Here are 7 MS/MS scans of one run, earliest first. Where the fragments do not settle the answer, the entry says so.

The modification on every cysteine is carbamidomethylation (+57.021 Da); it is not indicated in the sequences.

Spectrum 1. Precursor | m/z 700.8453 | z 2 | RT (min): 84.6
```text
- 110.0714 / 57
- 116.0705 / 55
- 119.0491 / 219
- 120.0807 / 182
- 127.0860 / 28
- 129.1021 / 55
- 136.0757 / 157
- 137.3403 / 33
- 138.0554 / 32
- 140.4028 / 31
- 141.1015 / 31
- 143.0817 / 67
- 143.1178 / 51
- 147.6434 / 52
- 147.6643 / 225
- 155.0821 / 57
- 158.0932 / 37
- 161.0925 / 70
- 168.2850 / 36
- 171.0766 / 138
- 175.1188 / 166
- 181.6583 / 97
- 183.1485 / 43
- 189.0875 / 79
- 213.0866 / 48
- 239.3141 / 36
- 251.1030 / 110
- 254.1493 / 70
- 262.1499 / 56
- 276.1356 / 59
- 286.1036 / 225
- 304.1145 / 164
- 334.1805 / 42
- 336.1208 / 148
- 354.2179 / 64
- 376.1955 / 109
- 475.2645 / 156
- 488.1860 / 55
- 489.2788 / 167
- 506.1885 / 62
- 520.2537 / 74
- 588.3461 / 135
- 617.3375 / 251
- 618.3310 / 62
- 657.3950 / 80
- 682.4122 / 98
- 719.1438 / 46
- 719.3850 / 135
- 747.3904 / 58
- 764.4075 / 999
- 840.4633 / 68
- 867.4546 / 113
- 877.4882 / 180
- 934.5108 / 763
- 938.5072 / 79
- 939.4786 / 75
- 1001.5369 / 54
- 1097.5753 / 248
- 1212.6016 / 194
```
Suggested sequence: no reliable match

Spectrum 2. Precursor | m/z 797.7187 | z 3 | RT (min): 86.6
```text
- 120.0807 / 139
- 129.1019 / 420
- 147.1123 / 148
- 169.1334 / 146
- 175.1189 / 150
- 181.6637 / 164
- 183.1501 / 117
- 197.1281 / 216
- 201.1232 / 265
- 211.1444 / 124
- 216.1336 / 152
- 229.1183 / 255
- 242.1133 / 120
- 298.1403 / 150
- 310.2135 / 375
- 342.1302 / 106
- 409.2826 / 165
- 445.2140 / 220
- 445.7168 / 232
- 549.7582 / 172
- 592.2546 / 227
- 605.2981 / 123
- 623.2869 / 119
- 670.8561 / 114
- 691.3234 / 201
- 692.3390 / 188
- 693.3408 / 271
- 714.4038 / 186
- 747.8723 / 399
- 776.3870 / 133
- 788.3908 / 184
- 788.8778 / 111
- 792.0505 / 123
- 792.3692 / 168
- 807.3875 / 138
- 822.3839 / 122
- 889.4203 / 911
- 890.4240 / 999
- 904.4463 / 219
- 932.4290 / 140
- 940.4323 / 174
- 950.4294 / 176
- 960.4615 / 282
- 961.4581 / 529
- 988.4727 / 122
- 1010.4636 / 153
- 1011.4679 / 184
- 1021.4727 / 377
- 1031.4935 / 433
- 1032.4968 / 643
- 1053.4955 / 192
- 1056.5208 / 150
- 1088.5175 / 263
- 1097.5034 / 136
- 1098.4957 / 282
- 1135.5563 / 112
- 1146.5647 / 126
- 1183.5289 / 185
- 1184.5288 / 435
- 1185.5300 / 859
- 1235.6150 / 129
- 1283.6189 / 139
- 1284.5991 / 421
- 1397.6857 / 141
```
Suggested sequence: SKAEIDTTDHFADVM[+15.9949]PEDLIK
Reliability: 90%
Precursor mass error: +1.3 ppm
Taxon: Mycobacterium tuberculosis
Annotated peaks:
```text
- 120.0807 / 139 (Imm-F)
- 129.1019 / 420 (y1-H2O)
- 147.1123 / 148 (y1)
- 169.1334 / 146 (?)
- 175.1189 / 150 (?)
- 181.6637 / 164 (?)
- 183.1501 / 117 (?)
- 197.1281 / 216 (?)
- 201.1232 / 265 (?)
- 211.1444 / 124 (?)
- 216.1336 / 152 (b2)
- 229.1183 / 255 (?)
- 242.1133 / 120 (?)
- 298.1403 / 150 (?)
- 310.2135 / 375 (?)
- 342.1302 / 106 (?)
- 409.2826 / 165 (?)
- 445.2140 / 220 (?)
- 445.7168 / 232 (?)
- 549.7582 / 172 (b10++)
- 592.2546 / 227 (?)
- 605.2981 / 123 (?)
- 623.2869 / 119 (b11++)
- 670.8561 / 114 (?)
- 691.3234 / 201 (?)
- 692.3390 / 188 (?)
- 693.3408 / 271 (?)
- 714.4038 / 186 (y6)
- 747.8723 / 399 (?)
- 776.3870 / 133 (precursor-CH4SO+++)
- 788.3908 / 184 (?)
- 788.8778 / 111 (?)
- 792.0505 / 123 (precursor-NH3+++)
- 792.3692 / 168 (?)
- 807.3875 / 138 (?)
- 822.3839 / 122 (?)
- 889.4203 / 911 (?)
- 890.4240 / 999 (?)
- 904.4463 / 219 (?)
- 932.4290 / 140 (?)
- 940.4323 / 174 (?)
- 950.4294 / 176 (?)
- 960.4615 / 282 (?)
- 961.4581 / 529 (b9)
- 988.4727 / 122 (y17++)
- 1010.4636 / 153 (?)
- 1011.4679 / 184 (?)
- 1021.4727 / 377 (?)
- 1031.4935 / 433 (?)
- 1032.4968 / 643 (?)
- 1053.4955 / 192 (?)
- 1056.5208 / 150 (?)
- 1088.5175 / 263 (y19++)
- 1097.5034 / 136 (?)
- 1098.4957 / 282 (b10)
- 1135.5563 / 112 (?)
- 1146.5647 / 126 (y10)
- 1183.5289 / 185 (?)
- 1184.5288 / 435 (?)
- 1185.5300 / 859 (?)
- 1235.6150 / 129 (?)
- 1283.6189 / 139 (?)
- 1284.5991 / 421 (?)
- 1397.6857 / 141 (?)
```
Likely interfering peptide: VESVSEGVLVTGTVAAPTVGECAR, charge 3, m/z 796.74; its peaks: 175.1189: y1, 229.1183: b2, 592.2546: y5, 691.3234: y6, 792.3692: y7, 889.4203: y8, 960.4615: y9, 1031.4935: y10

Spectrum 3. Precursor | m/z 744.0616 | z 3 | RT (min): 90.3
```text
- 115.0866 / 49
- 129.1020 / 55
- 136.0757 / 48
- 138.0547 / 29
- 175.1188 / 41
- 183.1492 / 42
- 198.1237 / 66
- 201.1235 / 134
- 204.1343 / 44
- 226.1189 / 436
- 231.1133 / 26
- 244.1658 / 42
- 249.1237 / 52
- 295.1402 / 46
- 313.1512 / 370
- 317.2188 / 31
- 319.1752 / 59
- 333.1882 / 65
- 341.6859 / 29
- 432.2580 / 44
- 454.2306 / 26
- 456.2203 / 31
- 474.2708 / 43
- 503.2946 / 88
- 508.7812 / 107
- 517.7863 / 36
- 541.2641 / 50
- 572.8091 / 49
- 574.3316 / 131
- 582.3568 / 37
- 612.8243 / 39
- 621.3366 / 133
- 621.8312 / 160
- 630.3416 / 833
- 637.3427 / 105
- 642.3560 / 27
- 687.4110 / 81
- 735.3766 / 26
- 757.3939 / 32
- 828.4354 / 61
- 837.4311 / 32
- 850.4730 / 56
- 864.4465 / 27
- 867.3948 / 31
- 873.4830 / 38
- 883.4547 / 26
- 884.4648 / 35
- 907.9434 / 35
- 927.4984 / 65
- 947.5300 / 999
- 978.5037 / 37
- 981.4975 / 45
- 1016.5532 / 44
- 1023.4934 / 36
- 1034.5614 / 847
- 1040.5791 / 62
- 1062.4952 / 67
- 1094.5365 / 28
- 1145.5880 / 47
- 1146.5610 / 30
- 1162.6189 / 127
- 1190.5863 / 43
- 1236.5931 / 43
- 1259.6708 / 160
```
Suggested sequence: RGGTNLTQVLKDAESDEVLGK
Reliability: 90%
Precursor mass error: +1.3 ppm
Taxon: Mycobacterium tuberculosis
Annotated peaks:
```text
- 115.0866 / 49 (?)
- 129.1020 / 55 (y1-H2O)
- 136.0757 / 48 (?)
- 138.0547 / 29 (?)
- 175.1188 / 41 (?)
- 183.1492 / 42 (?)
- 198.1237 / 66 (?)
- 201.1235 / 134 (?)
- 204.1343 / 44 (y2)
- 226.1189 / 436 (?)
- 231.1133 / 26 (?)
- 244.1658 / 42 (?)
- 249.1237 / 52 (?)
- 295.1402 / 46 (?)
- 313.1512 / 370 (?)
- 317.2188 / 31 (y3)
- 319.1752 / 59 (?)
- 333.1882 / 65 (?)
- 341.6859 / 29 (b7-H2O++)
- 432.2580 / 44 (?)
- 454.2306 / 26 (?)
- 456.2203 / 31 (?)
- 474.2708 / 43 (?)
- 503.2946 / 88 (?)
- 508.7812 / 107 (?)
- 517.7863 / 36 (?)
- 541.2641 / 50 (?)
- 572.8091 / 49 (?)
- 574.3316 / 131 (?)
- 582.3568 / 37 (?)
- 612.8243 / 39 (?)
- 621.3366 / 133 (?)
- 621.8312 / 160 (?)
- 630.3416 / 833 (?)
- 637.3427 / 105 (?)
- 642.3560 / 27 (b12++)
- 687.4110 / 81 (?)
- 735.3766 / 26 (?)
- 757.3939 / 32 (y14-NH3++)
- 828.4354 / 61 (b8)
- 837.4311 / 32 (?)
- 850.4730 / 56 (?)
- 864.4465 / 27 (y16-NH3++)
- 867.3948 / 31 (?)
- 873.4830 / 38 (?)
- 883.4547 / 26 (?)
- 884.4648 / 35 (?)
- 907.9434 / 35 (b17++)
- 927.4984 / 65 (b9)
- 947.5300 / 999 (?)
- 978.5037 / 37 (?)
- 981.4975 / 45 (?)
- 1016.5532 / 44 (?)
- 1023.4934 / 36 (?)
- 1034.5614 / 847 (?)
- 1040.5791 / 62 (b10)
- 1062.4952 / 67 (y10)
- 1094.5365 / 28 (?)
- 1145.5880 / 47 (?)
- 1146.5610 / 30 (?)
- 1162.6189 / 127 (?)
- 1190.5863 / 43 (y11)
- 1236.5931 / 43 (?)
- 1259.6708 / 160 (?)
```
Likely interfering peptide: DLPQSPYLAAVTGR, charge 2, m/z 744.40; its peaks: 175.1188: y1, 333.1882: y3, 432.2580: y4, 454.2306: b4, 503.2946: y5, 541.2641: b5, 574.3316: y6, 687.4110: y7, 850.4730: y8, 947.5300: y9, 1034.5614: y10, 1162.6189: y11, 1259.6708: y12

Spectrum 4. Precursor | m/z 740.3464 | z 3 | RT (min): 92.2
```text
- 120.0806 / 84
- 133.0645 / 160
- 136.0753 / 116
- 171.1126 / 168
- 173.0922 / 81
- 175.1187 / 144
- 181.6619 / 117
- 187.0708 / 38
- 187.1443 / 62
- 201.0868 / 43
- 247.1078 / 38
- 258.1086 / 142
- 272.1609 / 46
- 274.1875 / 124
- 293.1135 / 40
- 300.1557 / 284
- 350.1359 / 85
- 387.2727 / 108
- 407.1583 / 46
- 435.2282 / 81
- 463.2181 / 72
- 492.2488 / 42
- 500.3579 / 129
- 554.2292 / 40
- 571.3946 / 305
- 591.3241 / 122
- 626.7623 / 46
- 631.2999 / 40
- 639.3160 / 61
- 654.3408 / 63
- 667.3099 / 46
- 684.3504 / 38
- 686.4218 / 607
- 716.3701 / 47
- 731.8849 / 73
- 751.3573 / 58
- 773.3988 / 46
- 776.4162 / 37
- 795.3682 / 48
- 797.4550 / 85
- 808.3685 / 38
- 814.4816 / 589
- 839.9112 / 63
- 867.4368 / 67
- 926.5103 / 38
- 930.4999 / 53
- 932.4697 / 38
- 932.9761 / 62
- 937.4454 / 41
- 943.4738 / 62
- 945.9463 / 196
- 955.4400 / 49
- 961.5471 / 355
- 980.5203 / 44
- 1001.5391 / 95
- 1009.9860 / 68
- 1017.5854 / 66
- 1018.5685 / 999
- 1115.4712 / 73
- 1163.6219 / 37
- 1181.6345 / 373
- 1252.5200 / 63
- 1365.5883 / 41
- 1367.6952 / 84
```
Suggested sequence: AEGAPDTVILHCFSSDAAMAR
Reliability: 99%
Precursor mass error: +1.2 ppm
Taxon: Mycobacterium tuberculosis
Annotated peaks:
```text
- 120.0806 / 84 (Imm-F)
- 133.0645 / 160 (?)
- 136.0753 / 116 (?)
- 171.1126 / 168 (?)
- 173.0922 / 81 (a2)
- 175.1187 / 144 (y1)
- 181.6619 / 117 (?)
- 187.0708 / 38 (?)
- 187.1443 / 62 (?)
- 201.0868 / 43 (b2)
- 247.1078 / 38 (?)
- 258.1086 / 142 (b3)
- 272.1609 / 46 (?)
- 274.1875 / 124 (?)
- 293.1135 / 40 (?)
- 300.1557 / 284 (?)
- 350.1359 / 85 (?)
- 387.2727 / 108 (?)
- 407.1583 / 46 (?)
- 435.2282 / 81 (?)
- 463.2181 / 72 (?)
- 492.2488 / 42 (?)
- 500.3579 / 129 (?)
- 554.2292 / 40 (?)
- 571.3946 / 305 (?)
- 591.3241 / 122 (?)
- 626.7623 / 46 (y11++)
- 631.2999 / 40 (?)
- 639.3160 / 61 (?)
- 654.3408 / 63 (?)
- 667.3099 / 46 (?)
- 684.3504 / 38 (?)
- 686.4218 / 607 (?)
- 716.3701 / 47 (?)
- 731.8849 / 73 (?)
- 751.3573 / 58 (?)
- 773.3988 / 46 (?)
- 776.4162 / 37 (?)
- 795.3682 / 48 (?)
- 797.4550 / 85 (?)
- 808.3685 / 38 (y8)
- 814.4816 / 589 (?)
- 839.9112 / 63 (y15++)
- 867.4368 / 67 (?)
- 926.5103 / 38 (?)
- 930.4999 / 53 (?)
- 932.4697 / 38 (?)
- 932.9761 / 62 (?)
- 937.4454 / 41 (y17-NH3++)
- 943.4738 / 62 (?)
- 945.9463 / 196 (y17++)
- 955.4400 / 49 (y9)
- 961.5471 / 355 (?)
- 980.5203 / 44 (?)
- 1001.5391 / 95 (?)
- 1009.9860 / 68 (y19++)
- 1017.5854 / 66 (?)
- 1018.5685 / 999 (?)
- 1115.4712 / 73 (y10)
- 1163.6219 / 37 (?)
- 1181.6345 / 373 (?)
- 1252.5200 / 63 (y11)
- 1365.5883 / 41 (y12)
- 1367.6952 / 84 (?)
```

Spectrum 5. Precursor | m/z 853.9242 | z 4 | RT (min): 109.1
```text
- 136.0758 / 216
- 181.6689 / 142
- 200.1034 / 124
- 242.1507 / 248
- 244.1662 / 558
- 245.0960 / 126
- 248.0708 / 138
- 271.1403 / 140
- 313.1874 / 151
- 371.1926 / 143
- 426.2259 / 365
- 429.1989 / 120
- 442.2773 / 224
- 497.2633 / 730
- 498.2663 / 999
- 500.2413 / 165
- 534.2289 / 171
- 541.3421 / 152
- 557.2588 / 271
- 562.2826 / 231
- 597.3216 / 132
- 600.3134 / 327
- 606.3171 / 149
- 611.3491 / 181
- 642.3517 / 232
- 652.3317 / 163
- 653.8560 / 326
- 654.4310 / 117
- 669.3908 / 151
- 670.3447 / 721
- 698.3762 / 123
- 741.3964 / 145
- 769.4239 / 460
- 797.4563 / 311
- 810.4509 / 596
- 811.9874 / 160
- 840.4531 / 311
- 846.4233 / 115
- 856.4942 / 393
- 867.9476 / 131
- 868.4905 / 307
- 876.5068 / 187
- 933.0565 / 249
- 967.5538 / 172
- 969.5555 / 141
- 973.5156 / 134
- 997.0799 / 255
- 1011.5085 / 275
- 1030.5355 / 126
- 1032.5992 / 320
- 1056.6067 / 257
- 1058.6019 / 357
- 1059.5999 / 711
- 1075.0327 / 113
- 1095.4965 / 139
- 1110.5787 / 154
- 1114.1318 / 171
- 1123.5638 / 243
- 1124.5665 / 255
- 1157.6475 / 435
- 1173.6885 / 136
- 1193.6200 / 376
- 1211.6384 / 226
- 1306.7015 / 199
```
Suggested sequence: TFPMPSPFLVM[+15.9949]ATQNPIEHEGVYPLPEAQR
Reliability: 30%
Other candidates: TFPM[+15.9949]PSPFLVMATQNPIEHEGVYPLPEAQR, 30%
Annotated peaks for the first candidate:
```text
- 136.0758 / 216 (Imm-Y)
- 181.6689 / 142 (?)
- 200.1034 / 124 (?)
- 242.1507 / 248 (?)
- 244.1662 / 558 (?)
- 245.0960 / 126 (?)
- 248.0708 / 138 (?)
- 271.1403 / 140 (?)
- 313.1874 / 151 (?)
- 371.1926 / 143 (?)
- 426.2259 / 365 (?)
- 429.1989 / 120 (?)
- 442.2773 / 224 (?)
- 497.2633 / 730 (?)
- 498.2663 / 999 (?)
- 500.2413 / 165 (?)
- 534.2289 / 171 (?)
- 541.3421 / 152 (?)
- 557.2588 / 271 (?)
- 562.2826 / 231 (?)
- 597.3216 / 132 (?)
- 600.3134 / 327 (y5)
- 606.3171 / 149 (?)
- 611.3491 / 181 (?)
- 642.3517 / 232 (?)
- 652.3317 / 163 (?)
- 653.8560 / 326 (?)
- 654.4310 / 117 (?)
- 669.3908 / 151 (?)
- 670.3447 / 721 (?)
- 698.3762 / 123 (?)
- 741.3964 / 145 (?)
- 769.4239 / 460 (?)
- 797.4563 / 311 (?)
- 810.4509 / 596 (y7)
- 811.9874 / 160 (?)
- 840.4531 / 311 (?)
- 846.4233 / 115 (?)
- 856.4942 / 393 (?)
- 867.9476 / 131 (y15++)
- 868.4905 / 307 (?)
- 876.5068 / 187 (?)
- 933.0565 / 249 (?)
- 967.5538 / 172 (?)
- 969.5555 / 141 (?)
- 973.5156 / 134 (y8)
- 997.0799 / 255 (?)
- 1011.5085 / 275 (?)
- 1030.5355 / 126 (?)
- 1032.5992 / 320 (?)
- 1056.6067 / 257 (?)
- 1058.6019 / 357 (?)
- 1059.5999 / 711 (?)
- 1075.0327 / 113 (y19++)
- 1095.4965 / 139 (?)
- 1110.5787 / 154 (?)
- 1114.1318 / 171 (?)
- 1123.5638 / 243 (?)
- 1124.5665 / 255 (?)
- 1157.6475 / 435 (?)
- 1173.6885 / 136 (?)
- 1193.6200 / 376 (?)
- 1211.6384 / 226 (?)
- 1306.7015 / 199 (?)
```

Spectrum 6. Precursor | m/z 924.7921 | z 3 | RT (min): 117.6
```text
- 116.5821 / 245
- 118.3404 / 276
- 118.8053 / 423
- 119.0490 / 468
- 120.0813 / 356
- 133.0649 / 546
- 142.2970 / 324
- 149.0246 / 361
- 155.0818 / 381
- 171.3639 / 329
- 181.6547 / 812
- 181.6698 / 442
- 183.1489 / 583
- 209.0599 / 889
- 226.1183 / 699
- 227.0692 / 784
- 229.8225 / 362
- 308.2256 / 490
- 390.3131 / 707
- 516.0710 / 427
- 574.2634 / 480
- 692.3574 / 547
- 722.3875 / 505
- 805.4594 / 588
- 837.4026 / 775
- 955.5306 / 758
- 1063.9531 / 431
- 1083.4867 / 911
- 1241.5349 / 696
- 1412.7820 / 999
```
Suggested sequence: FTQTTLIPNM[+15.9949]IAALSADMDGFELTR
Reliability: 90%
Precursor mass error: +1.2 ppm
Taxon: Mycobacterium tuberculosis
Annotated peaks:
```text
- 116.5821 / 245 (?)
- 118.3404 / 276 (?)
- 118.8053 / 423 (?)
- 119.0490 / 468 (?)
- 120.0813 / 356 (Imm-F)
- 133.0649 / 546 (?)
- 142.2970 / 324 (?)
- 149.0246 / 361 (?)
- 155.0818 / 381 (?)
- 171.3639 / 329 (?)
- 181.6547 / 812 (?)
- 181.6698 / 442 (?)
- 183.1489 / 583 (?)
- 209.0599 / 889 (?)
- 226.1183 / 699 (?)
- 227.0692 / 784 (?)
- 229.8225 / 362 (?)
- 308.2256 / 490 (?)
- 390.3131 / 707 (?)
- 516.0710 / 427 (?)
- 574.2634 / 480 (?)
- 692.3574 / 547 (b6)
- 722.3875 / 505 (y6)
- 805.4594 / 588 (b7)
- 837.4026 / 775 (y7)
- 955.5306 / 758 (?)
- 1063.9531 / 431 (?)
- 1083.4867 / 911 (y9)
- 1241.5349 / 696 (y11)
- 1412.7820 / 999 (?)
```

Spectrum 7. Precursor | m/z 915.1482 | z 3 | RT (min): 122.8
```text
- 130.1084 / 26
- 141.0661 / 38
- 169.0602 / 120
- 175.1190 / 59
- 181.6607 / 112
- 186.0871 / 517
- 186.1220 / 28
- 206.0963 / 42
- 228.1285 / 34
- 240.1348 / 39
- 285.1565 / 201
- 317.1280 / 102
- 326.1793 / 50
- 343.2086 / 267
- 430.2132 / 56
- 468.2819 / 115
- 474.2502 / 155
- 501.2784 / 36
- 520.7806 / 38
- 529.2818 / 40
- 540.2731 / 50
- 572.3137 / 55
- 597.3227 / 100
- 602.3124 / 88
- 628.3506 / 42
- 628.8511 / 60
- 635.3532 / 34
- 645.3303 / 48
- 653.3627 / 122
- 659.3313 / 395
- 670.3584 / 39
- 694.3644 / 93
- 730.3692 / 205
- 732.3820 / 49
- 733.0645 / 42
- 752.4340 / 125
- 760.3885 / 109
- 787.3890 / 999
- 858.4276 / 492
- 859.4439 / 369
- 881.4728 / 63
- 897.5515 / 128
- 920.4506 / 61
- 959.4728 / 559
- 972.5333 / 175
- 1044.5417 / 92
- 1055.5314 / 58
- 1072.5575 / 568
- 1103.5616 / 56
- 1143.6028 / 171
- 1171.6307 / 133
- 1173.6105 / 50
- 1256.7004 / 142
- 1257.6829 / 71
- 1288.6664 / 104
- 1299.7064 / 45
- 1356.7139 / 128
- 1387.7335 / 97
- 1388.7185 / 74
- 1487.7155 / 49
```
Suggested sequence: ANVPASLVEYVIMGQVLTAGAGQMPAR
Reliability: 99%
Precursor mass error: +1.1 ppm
Taxon: Mycobacterium tuberculosis
Annotated peaks:
```text
- 130.1084 / 26 (?)
- 141.0661 / 38 (?)
- 169.0602 / 120 (b2-NH3)
- 175.1190 / 59 (y1)
- 181.6607 / 112 (?)
- 186.0871 / 517 (b2)
- 186.1220 / 28 (?)
- 206.0963 / 42 (?)
- 228.1285 / 34 (?)
- 240.1348 / 39 (?)
- 285.1565 / 201 (b3)
- 317.1280 / 102 (MGQ internal)
- 326.1793 / 50 (y3-NH3)
- 343.2086 / 267 (y3)
- 430.2132 / 56 (IMGQ internal)
- 468.2819 / 115 (PASLV internal)
- 474.2502 / 155 (y4)
- 501.2784 / 36 (?)
- 520.7806 / 38 (?)
- 529.2818 / 40 (?)
- 540.2731 / 50 (b6)
- 572.3137 / 55 (?)
- 597.3227 / 100 (PASLVE internal)
- 602.3124 / 88 (y5)
- 628.3506 / 42 (?)
- 628.8511 / 60 (?)
- 635.3532 / 34 (b7-H2O)
- 645.3303 / 48 (?)
- 653.3627 / 122 (b7)
- 659.3313 / 395 (y6)
- 670.3584 / 39 (?)
- 694.3644 / 93 (?)
- 730.3692 / 205 (y7)
- 732.3820 / 49 (?)
- 733.0645 / 42 (?)
- 752.4340 / 125 (b8)
- 760.3885 / 109 (?)
- 787.3890 / 999 (y8)
- 858.4276 / 492 (y9)
- 859.4439 / 369 (?)
- 881.4728 / 63 (b9)
- 897.5515 / 128 (?)
- 920.4506 / 61 (?)
- 959.4728 / 559 (y10)
- 972.5333 / 175 (?)
- 1044.5417 / 92 (b10)
- 1055.5314 / 58 (y11-NH3)
- 1072.5575 / 568 (y11)
- 1103.5616 / 56 (?)
- 1143.6028 / 171 (b11)
- 1171.6307 / 133 (y12)
- 1173.6105 / 50 (?)
- 1256.7004 / 142 (b12)
- 1257.6829 / 71 (?)
- 1288.6664 / 104 (?)
- 1299.7064 / 45 (y13)
- 1356.7139 / 128 (y14)
- 1387.7335 / 97 (b13)
- 1388.7185 / 74 (?)
- 1487.7155 / 49 (?)
```

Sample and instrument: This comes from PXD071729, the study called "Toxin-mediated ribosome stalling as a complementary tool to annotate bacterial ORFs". Derived from Mycobacterium tuberculosis H37Rv. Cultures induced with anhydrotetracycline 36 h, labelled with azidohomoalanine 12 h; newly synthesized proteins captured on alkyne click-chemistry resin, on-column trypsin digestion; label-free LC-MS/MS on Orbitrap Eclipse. Protein digestion was performed with trypsin. Data were collected on Orbitrap Eclipse.